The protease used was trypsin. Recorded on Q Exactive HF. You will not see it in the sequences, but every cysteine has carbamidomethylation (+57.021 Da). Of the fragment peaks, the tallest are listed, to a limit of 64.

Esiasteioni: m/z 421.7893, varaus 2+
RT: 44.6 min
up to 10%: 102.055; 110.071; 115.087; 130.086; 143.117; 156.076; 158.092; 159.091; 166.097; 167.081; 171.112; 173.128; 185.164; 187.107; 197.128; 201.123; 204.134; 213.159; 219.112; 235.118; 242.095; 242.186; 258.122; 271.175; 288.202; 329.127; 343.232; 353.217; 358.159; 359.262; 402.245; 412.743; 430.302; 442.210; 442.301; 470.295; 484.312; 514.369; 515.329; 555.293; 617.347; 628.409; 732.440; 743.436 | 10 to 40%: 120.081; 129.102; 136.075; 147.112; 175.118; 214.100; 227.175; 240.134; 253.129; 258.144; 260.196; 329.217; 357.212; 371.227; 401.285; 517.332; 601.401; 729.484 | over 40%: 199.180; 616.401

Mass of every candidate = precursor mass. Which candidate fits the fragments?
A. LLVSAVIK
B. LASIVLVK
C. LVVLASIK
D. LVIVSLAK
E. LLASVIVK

Option A, LLVSAVIK.

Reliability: almost certain
Interpreted peaks: 147.112 [y1], 260.196 [y2], 359.262 [y3], 430.302 [y4], 517.332 [y5], 616.401 [y6], 729.484 [y7], 227.175 [b2], 484.312 [b5], 129.102 [y1-H2O], 130.086 [y1-NH3], 242.186 [y2-H2O], 199.180 [a2], 143.117 [internal-AV-CO], 171.112 [internal-AV], 185.164 [internal-LV-CO], 187.107 [internal-VS], 213.159 [internal-LV], 240.134 [internal-VSA-H2O], 258.144 [internal-VSA], 357.212 [internal-VSAV], 371.227 [internal-LVSA]